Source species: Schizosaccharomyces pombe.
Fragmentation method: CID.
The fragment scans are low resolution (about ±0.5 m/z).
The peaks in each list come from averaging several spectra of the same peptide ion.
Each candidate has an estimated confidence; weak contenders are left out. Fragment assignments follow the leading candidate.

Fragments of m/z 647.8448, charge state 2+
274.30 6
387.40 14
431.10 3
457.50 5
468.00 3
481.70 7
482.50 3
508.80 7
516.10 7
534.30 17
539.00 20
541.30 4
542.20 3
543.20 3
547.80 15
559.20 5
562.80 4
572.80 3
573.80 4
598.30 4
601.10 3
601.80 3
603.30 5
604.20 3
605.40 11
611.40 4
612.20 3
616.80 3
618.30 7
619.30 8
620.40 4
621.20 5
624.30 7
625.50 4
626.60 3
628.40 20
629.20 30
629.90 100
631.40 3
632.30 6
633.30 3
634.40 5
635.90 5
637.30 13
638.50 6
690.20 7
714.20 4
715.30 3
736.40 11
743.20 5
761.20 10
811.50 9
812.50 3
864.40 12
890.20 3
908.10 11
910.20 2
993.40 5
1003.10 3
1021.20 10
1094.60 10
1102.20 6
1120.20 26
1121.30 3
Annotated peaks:
ion	m/z
y3	387.40
b4	431.10
y4	534.30
y9-H2O++	539.00
b5-H2O	541.30
y9++	547.80
b5	559.20
y5	605.40
b6	690.20
y6	736.40
b7-H2O	743.20
b7	761.20
y7	864.40
b8	908.10
b9	1021.20
y9	1094.60
Suggested sequence: VTTEQMAFLVR
How sure: very high, 99%
Modified residues: none
Molecular formula: C57H95N15O17S
Explained intensity: 30%
Bonds covered: 7 of 10
Taxon: Schizosaccharomyces pombe
Residues the ladder does not order: V1-T2, T3-E4, V10-R11